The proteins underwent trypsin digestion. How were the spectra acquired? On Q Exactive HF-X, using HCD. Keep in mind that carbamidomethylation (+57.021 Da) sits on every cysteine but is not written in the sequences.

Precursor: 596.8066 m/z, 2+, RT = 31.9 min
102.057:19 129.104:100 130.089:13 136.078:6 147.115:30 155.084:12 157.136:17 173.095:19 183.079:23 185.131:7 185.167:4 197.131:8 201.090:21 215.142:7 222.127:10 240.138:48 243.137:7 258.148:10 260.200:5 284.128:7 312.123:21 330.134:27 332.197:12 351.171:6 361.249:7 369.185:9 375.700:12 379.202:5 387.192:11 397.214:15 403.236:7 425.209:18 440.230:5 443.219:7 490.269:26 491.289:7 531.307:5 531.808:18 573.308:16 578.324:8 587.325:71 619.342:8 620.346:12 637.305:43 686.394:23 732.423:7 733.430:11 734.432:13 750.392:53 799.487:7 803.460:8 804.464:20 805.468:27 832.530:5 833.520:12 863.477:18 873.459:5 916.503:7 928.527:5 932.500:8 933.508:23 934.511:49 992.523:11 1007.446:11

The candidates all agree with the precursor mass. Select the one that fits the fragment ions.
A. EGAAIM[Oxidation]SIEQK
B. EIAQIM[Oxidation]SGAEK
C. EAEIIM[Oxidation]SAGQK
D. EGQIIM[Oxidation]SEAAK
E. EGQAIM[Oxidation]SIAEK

Answer: C, EAEIIM[Oxidation]SAGQK. A count of matched b and y ions gives 1 for A, 2 for B, 12 for C, 1 for D and 1 for E.

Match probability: 99%
Peaks accounted for: 102.057: a1; 129.104: y1-18; 130.089: y1-17; 147.115: y1; 173.095: a2; 183.079: b2-18; 201.090: b2; 258.148: y2-17; 312.123: b3-18; 330.134: b3; 332.197: y3; 375.700: y7(2+); 403.236: y4; 425.209: b4-18; 443.219: b4; 490.269: y5; 573.308: y6-64; 637.305: y6; 686.394: y7-64; 750.392: y7; 863.477: y8; 928.527: y9-64; 992.523: y9